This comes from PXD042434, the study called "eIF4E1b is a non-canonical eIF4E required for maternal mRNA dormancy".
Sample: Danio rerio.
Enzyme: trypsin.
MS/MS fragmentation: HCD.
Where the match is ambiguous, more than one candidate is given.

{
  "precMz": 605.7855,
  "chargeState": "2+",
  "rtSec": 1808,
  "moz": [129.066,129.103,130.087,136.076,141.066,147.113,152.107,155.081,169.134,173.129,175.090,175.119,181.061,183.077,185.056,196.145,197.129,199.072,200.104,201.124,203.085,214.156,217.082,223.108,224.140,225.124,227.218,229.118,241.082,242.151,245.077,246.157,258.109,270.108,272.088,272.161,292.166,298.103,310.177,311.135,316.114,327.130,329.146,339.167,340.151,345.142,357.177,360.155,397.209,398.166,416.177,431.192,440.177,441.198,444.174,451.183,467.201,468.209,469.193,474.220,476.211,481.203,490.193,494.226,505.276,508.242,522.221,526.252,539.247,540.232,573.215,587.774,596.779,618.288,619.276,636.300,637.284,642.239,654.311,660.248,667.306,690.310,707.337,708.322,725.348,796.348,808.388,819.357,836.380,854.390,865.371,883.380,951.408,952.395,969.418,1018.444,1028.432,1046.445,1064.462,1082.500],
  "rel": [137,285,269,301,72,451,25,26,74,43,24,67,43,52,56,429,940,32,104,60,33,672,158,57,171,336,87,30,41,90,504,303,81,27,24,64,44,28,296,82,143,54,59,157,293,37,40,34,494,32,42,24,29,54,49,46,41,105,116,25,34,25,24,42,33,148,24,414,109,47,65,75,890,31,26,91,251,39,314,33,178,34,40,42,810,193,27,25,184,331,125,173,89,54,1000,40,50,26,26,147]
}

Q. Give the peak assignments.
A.
147.113  y1
310.177  y2
397.209  y3
526.252  y4
654.311  y5
725.348  y6
854.390  y7
969.418  y8
1082.500  y9
242.151  b2
357.177  b3
1064.462  b9
129.103  y1-H2O
130.087  y1-NH3
292.166  y2-H2O
508.242  y4-H2O
636.300  y5-H2O
637.284  y5-NH3
707.337  y6-H2O
708.322  y6-NH3
836.380  y7-H2O
951.408  y8-H2O
952.395  y8-NH3
476.211  y8-H2O(2+)
224.140  b2-H2O
225.124  b2-NH3
339.167  b3-H2O
340.151  b3-NH3
468.209  b4-H2O
469.193  b4-NH3
539.247  b5-H2O
540.232  b5-NH3
667.306  b6-H2O
796.348  b7-H2O
883.380  b8-H2O
1046.445  b9-H2O
214.156  a2
596.779  p-H2O(2+)
199.072  internal-ES-H2O
200.104  internal-AQ
201.124  internal-LD-CO
217.082  internal-ES
229.118  internal-LD
245.077  internal-DE
258.109  internal-QE
298.103  internal-DEA-H2O
311.135  internal-EAQ-H2O
316.114  internal-DEA
327.130  internal-QES-H2O
329.146  internal-EAQ
345.142  internal-QES
416.177  internal-AQES
444.174  internal-DEAQ
136.076  Y immonium

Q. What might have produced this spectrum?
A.
1. QLDEAQESYK [99%]

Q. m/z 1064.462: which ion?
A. What appears at m/z 1064.462 is b9, namely the first 9 residues (QLDEAQESY), charge 1+.

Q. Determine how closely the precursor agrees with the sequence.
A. Theoretical m/z 605.7829; mass error +4.2 ppm.

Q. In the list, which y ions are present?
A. y1, y2, y3, y4, y5, y6, y7, y8 and y9.